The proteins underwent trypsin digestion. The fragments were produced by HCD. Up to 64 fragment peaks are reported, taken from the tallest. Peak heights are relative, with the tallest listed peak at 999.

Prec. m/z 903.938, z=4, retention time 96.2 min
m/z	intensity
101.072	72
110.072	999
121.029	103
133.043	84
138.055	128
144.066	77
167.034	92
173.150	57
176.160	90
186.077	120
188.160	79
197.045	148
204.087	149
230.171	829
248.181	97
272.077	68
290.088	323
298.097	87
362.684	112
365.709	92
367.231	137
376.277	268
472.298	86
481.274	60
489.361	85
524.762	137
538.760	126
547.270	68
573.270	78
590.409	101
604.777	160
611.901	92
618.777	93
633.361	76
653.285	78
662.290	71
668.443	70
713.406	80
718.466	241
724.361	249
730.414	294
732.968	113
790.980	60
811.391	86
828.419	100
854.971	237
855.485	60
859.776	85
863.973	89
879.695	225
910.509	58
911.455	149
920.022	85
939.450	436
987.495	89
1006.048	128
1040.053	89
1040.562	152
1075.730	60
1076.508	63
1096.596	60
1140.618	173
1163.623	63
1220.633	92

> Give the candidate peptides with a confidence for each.
[+229.1629]-HNQDSQHC[+57.0215]SLS[+79.9663]GDEEDELFK[+229.1629]GATLK[+229.1629]
Match probability: 85%
Close rivals: [+229.1629]-HNQDSQHC[+57.0215]S[+79.9663]LSGDEEDELFK[+229.1629]GATLK[+229.1629] - 15%
The site of the modification is ambiguous.

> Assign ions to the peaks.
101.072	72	imm(Q)
110.072	999	imm(H)
121.029	103	unassigned
133.043	84	imm(C(cam))
138.055	128	unassigned
144.066	77	unassigned
167.034	92	unassigned
173.150	57	unassigned
176.160	90	unassigned
186.077	120	unassigned
188.160	79	unassigned
197.045	148	unassigned
204.087	149	unassigned
230.171	829	tag ion
248.181	97	unassigned
272.077	68	unassigned
290.088	323	unassigned
298.097	87	internal HC[+57.0215]
362.684	112	b4^2+
365.709	92	unassigned
367.231	137	b1
376.277	268	y1
472.298	86	unassigned
481.274	60	b2
489.361	85	y2
524.762	137	unassigned
538.760	126	b7^2+
547.270	68	unassigned
573.270	78	unassigned
590.409	101	y3
604.777	160	unassigned
611.901	92	y7^2+
618.777	93	b8^2+
633.361	76	unassigned
653.285	78	b9-H2O^2+
662.290	71	b9^2+
668.443	70	y8^2+
713.406	80	unassigned
718.466	241	y5
724.361	249	b4
730.414	294	unassigned
732.968	113	y9^2+
790.980	60	unassigned
811.391	86	b5
828.419	100	unassigned
854.971	237	unassigned
855.485	60	unassigned
859.776	85	unassigned
863.973	89	unassigned
879.695	225	unassigned
910.509	58	y12-H2O^2+
911.455	149	a6
920.022	85	unassigned
939.450	436	b6
987.495	89	unassigned
1006.048	128	unassigned
1040.053	89	y15-H3PO4^2+
1040.562	152	y15-H3PO4^2+ M+1
1075.730	60	y6
1076.508	63	b7
1096.596	60	y16-H3PO4^2+
1140.618	173	unassigned
1163.623	63	unassigned
1220.633	92	unassigned

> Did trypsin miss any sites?
Yes, 1: after K20.

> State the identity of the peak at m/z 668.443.
m/z 668.443 is identified as y8^2+, representing the last 8 residues (LFKGATLK), charge 2+.